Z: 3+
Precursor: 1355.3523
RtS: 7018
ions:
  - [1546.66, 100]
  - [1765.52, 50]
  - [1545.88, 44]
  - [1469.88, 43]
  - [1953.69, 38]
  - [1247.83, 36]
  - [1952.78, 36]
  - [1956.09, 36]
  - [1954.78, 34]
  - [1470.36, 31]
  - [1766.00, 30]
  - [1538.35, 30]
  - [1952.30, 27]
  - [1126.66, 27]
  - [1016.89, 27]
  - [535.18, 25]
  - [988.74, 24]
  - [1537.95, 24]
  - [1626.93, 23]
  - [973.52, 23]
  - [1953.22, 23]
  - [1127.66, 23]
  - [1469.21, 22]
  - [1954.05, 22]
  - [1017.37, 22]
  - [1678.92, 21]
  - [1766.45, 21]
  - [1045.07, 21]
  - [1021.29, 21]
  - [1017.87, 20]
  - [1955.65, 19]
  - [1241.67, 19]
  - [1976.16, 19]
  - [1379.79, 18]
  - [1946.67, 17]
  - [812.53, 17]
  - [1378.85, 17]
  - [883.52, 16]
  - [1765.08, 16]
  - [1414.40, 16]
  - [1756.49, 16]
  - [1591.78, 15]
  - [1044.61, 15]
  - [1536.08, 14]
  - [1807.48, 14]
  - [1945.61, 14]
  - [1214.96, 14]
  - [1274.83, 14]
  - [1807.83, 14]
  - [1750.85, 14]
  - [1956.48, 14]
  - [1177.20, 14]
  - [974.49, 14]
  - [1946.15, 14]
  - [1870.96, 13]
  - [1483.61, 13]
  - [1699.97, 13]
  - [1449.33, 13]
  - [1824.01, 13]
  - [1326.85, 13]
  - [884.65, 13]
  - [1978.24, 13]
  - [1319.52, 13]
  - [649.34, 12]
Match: (tmtpro)-DDNPN(deam)LPPLVRPEVDVMC(cam)TAFHDNEATFLK(tmtpro) (confidence 30%); else (tmtpro)-DDN(deam)PNLPPLVRPEVDVMC(cam)TAFHDNEATFLK(tmtpro) (confidence 10%); else none of these (confidence 60%)
Measured neutral mass: 4063.035 Da
Matched peaks, taking the likeliest candidate: b2 at 535.18, b3 at 649.34, y4 at 812.53, y5 at 883.52, y15²⁺ at 1044.61, y7 at 1126.66, y7+i at 1127.66, y8 at 1241.67, y9 at 1378.85, y9+i at 1379.79, b23²⁺ at 1469.88, y24²⁺ at 1545.88, b26²⁺ at 1626.93, b28²⁺ at 1750.85, y28-H2O²⁺ at 1756.49, y28²⁺ at 1765.52, b29²⁺ at 1807.48

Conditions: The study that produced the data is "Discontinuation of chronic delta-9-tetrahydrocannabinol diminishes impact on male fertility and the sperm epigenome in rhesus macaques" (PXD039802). The sample originates from Macaca mulatta. Recorded for this sample: run type: fraction series; material: seminal fluid; mixed conditions: pre-THC, moderate THC, heavy THC and post-discontinuation samples plus pooled reference. The digest was prepared with trypsin. The instrument was Orbitrap Fusion. Expect fragment mass errors of up to 0.5 m/z.